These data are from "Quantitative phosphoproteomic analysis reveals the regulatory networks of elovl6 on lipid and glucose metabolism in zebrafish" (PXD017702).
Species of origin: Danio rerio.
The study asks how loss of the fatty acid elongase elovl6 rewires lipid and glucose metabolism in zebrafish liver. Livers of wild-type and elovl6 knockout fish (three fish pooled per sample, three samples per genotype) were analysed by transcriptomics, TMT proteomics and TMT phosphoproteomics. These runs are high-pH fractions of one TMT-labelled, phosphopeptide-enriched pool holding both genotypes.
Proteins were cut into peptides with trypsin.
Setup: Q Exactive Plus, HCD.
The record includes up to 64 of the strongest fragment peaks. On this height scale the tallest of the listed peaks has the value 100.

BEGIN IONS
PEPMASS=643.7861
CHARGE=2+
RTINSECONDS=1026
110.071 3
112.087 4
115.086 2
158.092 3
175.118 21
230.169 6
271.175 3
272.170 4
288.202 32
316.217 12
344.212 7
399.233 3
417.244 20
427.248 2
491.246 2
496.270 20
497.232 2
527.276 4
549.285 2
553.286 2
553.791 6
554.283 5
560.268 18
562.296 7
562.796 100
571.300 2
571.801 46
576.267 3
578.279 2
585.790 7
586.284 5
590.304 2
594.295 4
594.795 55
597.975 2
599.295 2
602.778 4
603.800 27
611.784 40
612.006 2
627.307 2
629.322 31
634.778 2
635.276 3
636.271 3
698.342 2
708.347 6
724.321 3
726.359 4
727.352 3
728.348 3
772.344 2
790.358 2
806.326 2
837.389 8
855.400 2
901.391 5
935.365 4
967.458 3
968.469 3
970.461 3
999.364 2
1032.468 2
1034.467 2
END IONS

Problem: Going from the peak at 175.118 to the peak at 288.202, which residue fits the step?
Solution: Taking the difference yields 113.084, in agreement with leucine or isoleucine (L/I), residue mass 113.084.

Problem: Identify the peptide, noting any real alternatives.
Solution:
* [TMT6plex]-NM[Oxidation]S[Phospho]PDEIR: 99%

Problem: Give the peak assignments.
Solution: y1 = 175.118; y2 = 288.202; y3 = 417.244; y5 = 629.322; b1 = 344.212; b2 = 491.246; b6 = 999.364; y1-NH3 = 158.092; y2-NH3 = 271.175; y3-H2O = 399.233; y6-H3PO4 = 698.342; b2-CH4SO = 427.248; b3-H3PO4 = 560.268; b5-H3PO4 = 772.344; b5-CH4SO = 806.326; b6-H3PO4 = 901.391; b6-CH4SO = 935.365; a1 = 316.217; prec-H3PO4²⁺ = 594.795; prec-CH4SO²⁺ = 611.784; prec-H2O²⁺ = 634.778; prec-NH3²⁺ = 635.276; immonium R-NH3 = 112.087; tag ion = 230.169

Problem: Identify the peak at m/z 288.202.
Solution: The ion at m/z 288.202 is y2, corresponding to the last 2 residues (IR), charge 1+.